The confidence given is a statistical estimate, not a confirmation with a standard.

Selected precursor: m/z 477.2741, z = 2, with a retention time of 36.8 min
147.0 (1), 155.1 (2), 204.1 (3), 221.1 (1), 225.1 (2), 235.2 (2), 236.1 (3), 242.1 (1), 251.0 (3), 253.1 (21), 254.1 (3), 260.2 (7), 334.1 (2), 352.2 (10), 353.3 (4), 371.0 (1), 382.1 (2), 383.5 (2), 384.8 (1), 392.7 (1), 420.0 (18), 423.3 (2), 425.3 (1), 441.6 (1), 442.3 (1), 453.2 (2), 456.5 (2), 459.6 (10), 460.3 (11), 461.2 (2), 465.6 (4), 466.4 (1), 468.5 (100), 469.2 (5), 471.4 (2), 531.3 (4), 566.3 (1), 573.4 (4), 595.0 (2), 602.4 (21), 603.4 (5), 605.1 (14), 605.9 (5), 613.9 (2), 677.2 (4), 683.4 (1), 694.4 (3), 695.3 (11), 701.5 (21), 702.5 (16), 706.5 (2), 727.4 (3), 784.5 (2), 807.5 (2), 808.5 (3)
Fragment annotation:
  260.2 y2 +IK
  531.3 y5 +SAL
  602.4 y6 +A
  701.5 y7 +V
  420.0 y8(2+) +H
  253.1 b2 +DH
  352.2 b3 +V
  694.4 b7
  235.2 b2-18
  236.1 b2-17
  468.5 prec-18(2+)
  603.4 y6 isotope
Top hit: DHVASALIK, 99%
Theoretical neutral mass: 952.5342 Da
Cleavages seen: 5 of 8
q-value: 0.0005
Protein: 5-methyltetrahydropteroyltriglutamate--homocysteine methyltransferase (metE, A6QE38)
Species: Staphylococcus aureus
Neutral mass: 952.534 Da
Order not fixed by the main ion series: S5-L7, I8-K9

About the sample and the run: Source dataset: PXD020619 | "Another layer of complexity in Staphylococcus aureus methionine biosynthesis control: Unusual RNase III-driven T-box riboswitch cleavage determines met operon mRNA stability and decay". The sample was taken from Staphylococcus aureus subsp. aureus str. Newman. Cleavage enzyme: trypsin. Ion dissociation was performed by CID. Fragment masses are of low resolution, good to about 0.5 m/z.